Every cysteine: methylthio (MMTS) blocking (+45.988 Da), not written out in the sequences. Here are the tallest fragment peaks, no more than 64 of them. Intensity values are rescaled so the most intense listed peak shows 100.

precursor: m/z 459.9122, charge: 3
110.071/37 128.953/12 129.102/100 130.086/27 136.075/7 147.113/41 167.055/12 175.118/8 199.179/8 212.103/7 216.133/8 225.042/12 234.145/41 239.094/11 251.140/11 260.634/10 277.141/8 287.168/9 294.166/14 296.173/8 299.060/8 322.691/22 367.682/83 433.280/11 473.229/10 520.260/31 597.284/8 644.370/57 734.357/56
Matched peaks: 129.102 -> y1-H2O, 367.682 -> b6++, 644.370 -> y6, 734.357 -> b6, 147.113 -> y1, 110.071 -> Imm-H, 520.260 -> b4, 130.086 -> y1-NH3, 322.691 -> y6++, 294.166 -> b2, 433.280 -> y4, 260.634 -> b4++, 473.229 -> b8++, 287.168 -> int. TGK, 277.141 -> b2-NH3, 212.103 -> int. PN
Proposed peptide: HRPEVDPNTGKK (confidence 90%)
Modified residues: none | Elemental formula: C58H96N20O19 | Precursor mass error: -0.9 ppm | Matched intensity: 77% | Backbone bonds with an ion: 5 of 11 | Source protein: NAD(+) kinase (UTR1, P21373) | Location: 277-288 | Species: Saccharomyces cerevisiae | Order not shown by the fragments: H1-R2, P3-E4, V5-D6, P7-N8, T9-K11

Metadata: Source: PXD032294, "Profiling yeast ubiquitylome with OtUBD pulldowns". Origin (species): Saccharomyces cerevisiae. Experimental condition: material: whole cell lysate, affinity pulldown eluate; medium: YPD; time: mid-exponential phase. For digestion, trypsin was used. Note that the instrument was Q Exactive.